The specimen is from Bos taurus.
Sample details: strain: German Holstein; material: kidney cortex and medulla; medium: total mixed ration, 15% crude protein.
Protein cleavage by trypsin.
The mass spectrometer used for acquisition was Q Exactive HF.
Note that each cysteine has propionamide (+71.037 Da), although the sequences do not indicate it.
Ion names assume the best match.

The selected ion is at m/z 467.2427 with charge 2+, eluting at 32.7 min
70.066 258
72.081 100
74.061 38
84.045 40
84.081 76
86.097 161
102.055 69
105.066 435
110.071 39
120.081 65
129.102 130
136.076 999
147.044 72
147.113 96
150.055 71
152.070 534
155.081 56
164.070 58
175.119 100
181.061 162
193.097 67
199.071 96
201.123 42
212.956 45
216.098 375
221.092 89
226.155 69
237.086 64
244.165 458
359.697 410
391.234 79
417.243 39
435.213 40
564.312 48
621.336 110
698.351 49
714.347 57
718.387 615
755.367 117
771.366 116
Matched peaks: imm. P = 70.066, imm. E-H2O = 84.045, imm. L/I = 86.097, imm. E = 102.055, imm. F = 120.081, y1+ = 175.119, b2-NH3+ = 199.071, b2+ = 216.098, y6++ = 359.697, y3+ = 417.243, y4+ = 564.312, y5+ = 621.336, y6+ = 718.387
Peptide matches:
1) SQPGFLER: 99%
Modifications: none | Calculated monoisotopic mass: 932.4716 Da | Precursor error: -0.8 ppm | Share of listed intensity explained: 36% | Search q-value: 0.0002 | Taxon: Bos taurus | Order taken from the database: S1-Q2, L6-E7